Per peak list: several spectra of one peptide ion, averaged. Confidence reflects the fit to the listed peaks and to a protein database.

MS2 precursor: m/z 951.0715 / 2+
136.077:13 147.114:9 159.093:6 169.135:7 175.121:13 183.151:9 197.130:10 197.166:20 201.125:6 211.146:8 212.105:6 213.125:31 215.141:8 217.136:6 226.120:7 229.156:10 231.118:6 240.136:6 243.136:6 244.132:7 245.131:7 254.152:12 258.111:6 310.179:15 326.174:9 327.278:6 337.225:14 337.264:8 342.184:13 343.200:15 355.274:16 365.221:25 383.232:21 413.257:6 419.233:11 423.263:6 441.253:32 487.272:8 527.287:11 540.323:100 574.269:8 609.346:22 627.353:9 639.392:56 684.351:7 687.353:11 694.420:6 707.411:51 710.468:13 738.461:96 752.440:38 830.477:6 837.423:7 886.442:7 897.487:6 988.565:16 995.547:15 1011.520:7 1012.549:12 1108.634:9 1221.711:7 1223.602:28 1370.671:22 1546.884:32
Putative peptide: KILPVELISVDSALIYK
Match probability: 0.99
Modified residues: none
Theoretical neutral mass: 1900.1285 Da
Share of listed intensity explained: 14%
Protein: tRNA dimethylallyltransferase (miaA, P16384)
Order not shown by the fragments: K1-L3, P4-E6, S9-D11, S12-L14
What each peak is: [(1546.88, "y_14"), (355.27, "b_3"), (310.18, "y_2"), (995.55, "y_9"), (136.08, "Y immonium"), (147.11, "y_1"), (1108.63, "y_10"), (337.26, "b_3-18"), (1221.71, "y_11"), (327.28, "a_3"), (694.42, "y_6"), (423.26, "y_3")]

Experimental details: The sample under study is from Escherichia coli. The method of fragmentation was HCD.